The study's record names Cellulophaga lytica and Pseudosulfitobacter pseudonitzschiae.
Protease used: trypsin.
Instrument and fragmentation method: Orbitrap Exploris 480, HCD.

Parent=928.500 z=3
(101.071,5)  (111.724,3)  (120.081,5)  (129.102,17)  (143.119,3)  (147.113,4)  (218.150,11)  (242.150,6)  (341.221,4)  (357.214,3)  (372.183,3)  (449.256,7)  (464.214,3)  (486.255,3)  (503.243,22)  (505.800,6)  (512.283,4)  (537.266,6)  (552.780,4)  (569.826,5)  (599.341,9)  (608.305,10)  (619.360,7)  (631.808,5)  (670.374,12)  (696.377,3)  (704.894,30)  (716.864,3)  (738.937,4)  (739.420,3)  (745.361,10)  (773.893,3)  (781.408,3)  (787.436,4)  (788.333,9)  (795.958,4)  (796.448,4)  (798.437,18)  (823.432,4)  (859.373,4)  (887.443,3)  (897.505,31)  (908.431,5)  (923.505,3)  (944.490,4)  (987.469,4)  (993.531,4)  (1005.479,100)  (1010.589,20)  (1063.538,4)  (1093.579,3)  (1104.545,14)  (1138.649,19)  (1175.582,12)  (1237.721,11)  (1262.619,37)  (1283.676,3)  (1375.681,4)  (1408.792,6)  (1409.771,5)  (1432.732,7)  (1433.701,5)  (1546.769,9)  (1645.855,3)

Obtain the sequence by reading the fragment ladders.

The precursor m/z of 928.500 at charge 3+ translates to a neutral mass of 2782.478 Da.

From the C-terminus, the y series, with water plus one proton (19.018) as its origin:
y1 147.113: +128.095 = K
y2 218.150: +71.037 = A
y(n) 537.266: +319.116 = an unresolved gap
y(n) 608.305: +71.039 = A
y(n) 745.361: +137.056 = H
y(n) 908.431: +163.070 = Y
y(n) 1005.479: +97.048 = P
y(n) 1104.545: +99.066 = V
y(n) 1175.582: +71.037 = A
y(n) 1262.619: +87.037 = S
y(n) 1432.732: +170.113 = maybe A + V, or G + L/I; order not shown
y(n) 1546.769: +114.037 = N
y(n) 1645.855: +99.086 = V
Spacing between the final y ion and MH+: 1137.63 = an unresolved gap

From the N-terminus, the b series, with one proton (1.007) as its origin:
b(n) 357.214: +356.207 = an unresolved gap
b(n) 486.255: +129.041 = E
b(n) 599.341: +113.086 = L/I
b(n) 670.374: +71.033 = A
b(n) 798.437: +128.063 = Q
b(n) 897.505: +99.068 = V
b(n) 1010.589: +113.084 = L/I
b(n) 1138.649: +128.060 = Q
b(n) 1237.721: +99.072 = V
b(n) 1408.792: +171.071 = maybe G + N; order not shown

Between the cleavages of b 1408.792 and y 1432.732, by the precursor mass: 57.03 = G
Between the cleavages of b 1408.792 and y 1262.619, by the precursor mass: 113.08 = L/I

These singly charged ions give only part of the sequence: [gap 356.207]ELAQVLQVNGLSAVPYHA[gap 319.116]AK. Any L could be I.

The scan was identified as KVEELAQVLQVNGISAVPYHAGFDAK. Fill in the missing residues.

356.207: KVE, 356.206 by calculation
319.116: GFD, 319.117 by calculation
Peptide mass: 2782.465 Da (calculated).

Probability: 99%
Peaks accounted for: {"immonium Q": 101.07, "immonium F": 120.08, "y1-H2O": 129.10, "y1": 147.11, "y2": 218.15, "internal LQ": 242.15, "internal QVL": 341.22, "b3": 357.21, "b8++": 449.26, "b4": 486.26, "y9++": 503.24, "b9++": 505.80, "y5": 537.27, "y10++": 552.78, "b10++": 569.83, "b5": 599.34, "y6": 608.31, "b11++": 619.36, "y12++": 631.81, "b6": 670.37, "b13-NH3++": 696.38, "b13++": 704.89, "y14++": 716.86, "y7": 745.36, "y15++": 773.89, "b7-NH3": 781.41, "b15-H2O++": 795.96, "b15-NH3++": 796.45, "b7": 798.44, "y16++": 823.43, "y17++": 887.44, "b8": 897.51, "y8": 908.43, "y9-H2O": 987.47, "y19++": 993.53, "y9": 1005.48, "b9": 1010.59, "y10": 1104.55, "b10": 1138.65, "y11": 1175.58, "b11": 1237.72, "y12": 1262.62, "b24++": 1283.68, "y13": 1375.68, "b13": 1408.79, "y14": 1432.73, "y15": 1546.77, "y16": 1645.86}